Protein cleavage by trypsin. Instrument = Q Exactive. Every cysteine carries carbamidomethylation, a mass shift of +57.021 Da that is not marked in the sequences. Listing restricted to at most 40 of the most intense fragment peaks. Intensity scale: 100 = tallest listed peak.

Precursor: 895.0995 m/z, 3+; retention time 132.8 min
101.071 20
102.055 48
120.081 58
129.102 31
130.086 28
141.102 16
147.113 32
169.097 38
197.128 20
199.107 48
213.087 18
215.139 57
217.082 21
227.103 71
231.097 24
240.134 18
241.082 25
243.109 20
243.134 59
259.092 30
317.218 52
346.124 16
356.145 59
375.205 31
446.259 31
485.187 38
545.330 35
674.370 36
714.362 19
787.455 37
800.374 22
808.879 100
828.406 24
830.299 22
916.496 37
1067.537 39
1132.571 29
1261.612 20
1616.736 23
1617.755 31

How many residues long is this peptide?
Number of residues: 24.

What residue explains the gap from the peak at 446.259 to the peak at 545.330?
The interval measures 99.071 and matches valine (V), residue mass 99.068.

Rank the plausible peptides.
* ELLTEQNPAAPEEESEELEVEGLK | very strong

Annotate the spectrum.
808.879 y14^2; 227.103 int(PE); 243.134 b2; 356.145 int(PEE); 215.139 a2; 317.218 y3; 199.107 int(PE-CO); 102.055 a1; 1067.537 b10; 169.097 int(PA); 485.187 int(PEEE); 787.455 y7; 916.496 y8; 674.370 y6; 545.330 y5; 147.113 y1; 446.259 y4; 129.102 y1-H2O; 259.092 int(EE); 1132.571 y10; 130.086 y1-NH3; 241.082 int(EE-H2O); 828.406 b7; 231.097 int(TE); 217.082 int(ES); 101.071 imm Q; 1261.612 y11; 243.109 int(QN); 714.362 b6; 240.134 int(PAA); 213.087 int(TE-H2O); 346.124 int(EES); 141.102 int(PA-CO)

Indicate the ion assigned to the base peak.
m/z 808.879 is labelled y14^2, which refers to the last 14 residues (PEEESEELEVEGLK), charge 2+.

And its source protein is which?
Bm5950, isoform a (Bm5950, A0A0J9XPZ5), residues 254 to 277.

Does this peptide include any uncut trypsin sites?
None.